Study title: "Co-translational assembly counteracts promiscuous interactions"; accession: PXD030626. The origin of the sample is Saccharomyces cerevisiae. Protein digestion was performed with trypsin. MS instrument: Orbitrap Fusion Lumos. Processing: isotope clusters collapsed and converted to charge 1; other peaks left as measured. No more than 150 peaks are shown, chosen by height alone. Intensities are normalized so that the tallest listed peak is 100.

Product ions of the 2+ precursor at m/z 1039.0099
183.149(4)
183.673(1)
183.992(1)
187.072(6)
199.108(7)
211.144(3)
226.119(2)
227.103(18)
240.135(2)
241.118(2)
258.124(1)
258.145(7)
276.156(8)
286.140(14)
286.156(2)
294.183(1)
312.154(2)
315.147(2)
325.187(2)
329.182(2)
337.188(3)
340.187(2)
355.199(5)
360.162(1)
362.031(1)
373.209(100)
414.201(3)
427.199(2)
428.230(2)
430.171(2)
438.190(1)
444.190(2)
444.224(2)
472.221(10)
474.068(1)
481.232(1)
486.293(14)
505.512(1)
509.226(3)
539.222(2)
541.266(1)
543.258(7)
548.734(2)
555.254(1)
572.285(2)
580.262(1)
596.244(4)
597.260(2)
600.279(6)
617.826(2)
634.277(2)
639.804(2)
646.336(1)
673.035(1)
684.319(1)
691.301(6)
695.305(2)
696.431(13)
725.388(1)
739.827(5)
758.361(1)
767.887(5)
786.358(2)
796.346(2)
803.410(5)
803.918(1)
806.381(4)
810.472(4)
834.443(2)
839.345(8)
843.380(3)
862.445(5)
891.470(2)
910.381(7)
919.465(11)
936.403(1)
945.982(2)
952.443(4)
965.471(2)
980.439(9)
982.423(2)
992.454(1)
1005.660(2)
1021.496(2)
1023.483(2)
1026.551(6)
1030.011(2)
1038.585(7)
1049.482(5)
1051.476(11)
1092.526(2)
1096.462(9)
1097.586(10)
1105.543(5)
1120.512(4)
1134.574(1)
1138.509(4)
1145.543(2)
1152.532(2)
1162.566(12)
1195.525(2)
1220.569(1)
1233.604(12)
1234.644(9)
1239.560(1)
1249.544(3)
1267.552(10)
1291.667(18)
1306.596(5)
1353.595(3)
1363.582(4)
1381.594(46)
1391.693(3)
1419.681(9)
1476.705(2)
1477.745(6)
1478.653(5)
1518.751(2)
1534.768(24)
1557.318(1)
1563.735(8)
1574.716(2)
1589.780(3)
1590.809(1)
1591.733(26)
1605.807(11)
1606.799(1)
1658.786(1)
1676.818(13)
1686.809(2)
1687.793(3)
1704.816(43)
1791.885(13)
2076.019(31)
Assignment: DAVWAGWGHASENPLLPEK (confidence 99%)
PTMs: none
Chemical formula: C95H137N25O28
Monoisotopic mass: 2076.0065 Da
Share of listed intensity explained: 72%
Backbone bonds with an ion: 16 of 18
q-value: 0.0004
Protein match: Acetyl-CoA carboxylase (ACC1, Q00955)
Position in protein: 144-162
Taxon: Saccharomyces cerevisiae
Observed mass: 2076.005 Da
Termini: one end was not made by the enzyme
Order taken from the database: D1-A2, E18-K19
Ions assigned:
m/z 183.149: internal PL-CO
m/z 187.072: b2
m/z 199.108: internal PE-CO
m/z 211.144: internal PL
m/z 227.103: internal PE
m/z 258.124: internal WA
m/z 258.145: a3
m/z 276.156: y2
m/z 286.140: b3
m/z 286.156: internal VW
m/z 315.147: internal WAG
m/z 325.187: internal NPL
m/z 340.187: internal LPE
m/z 355.199: y3-H2O
m/z 373.209: y3
m/z 428.230: internal AVWA
m/z 438.190: internal GWGH
m/z 444.224: a4
m/z 472.221: b4
m/z 486.293: y4
m/z 543.258: b5
m/z 572.285: a6
m/z 600.279: b6
m/z 617.826: y11²⁺
m/z 634.277: b12²⁺
m/z 646.336: y12²⁺
m/z 691.301: b13²⁺
m/z 696.431: y6
m/z 739.827: b14²⁺
m/z 758.361: a7
m/z 767.887: y14²⁺
m/z 786.358: b7
m/z 803.410: y15²⁺
m/z 803.918: y15²⁺ iso1
m/z 810.472: y7
m/z 843.380: b8
m/z 945.982: y17²⁺
m/z 952.443: a9
m/z 980.439: b9
m/z 1023.483: a10
m/z 1026.551: y9
m/z 1030.011: precursor-H2O²⁺
m/z 1051.476: b10
m/z 1097.586: y10
m/z 1138.509: b11
m/z 1234.644: y11
m/z 1239.560: a12
m/z 1249.544: b12-H2O
m/z 1267.552: b12
m/z 1291.667: y12
m/z 1353.595: a13
m/z 1363.582: b13-H2O
m/z 1381.594: b13
m/z 1477.745: y13
m/z 1478.653: b14
m/z 1534.768: y14
m/z 1563.735: a15
m/z 1574.716: b15-NH3
m/z 1591.733: b15
m/z 1605.807: y15
m/z 1606.799: y15 iso1
m/z 1676.818: a16
m/z 1686.809: b16-H2O
m/z 1687.793: b16-NH3
m/z 1704.816: b16
m/z 1791.885: y16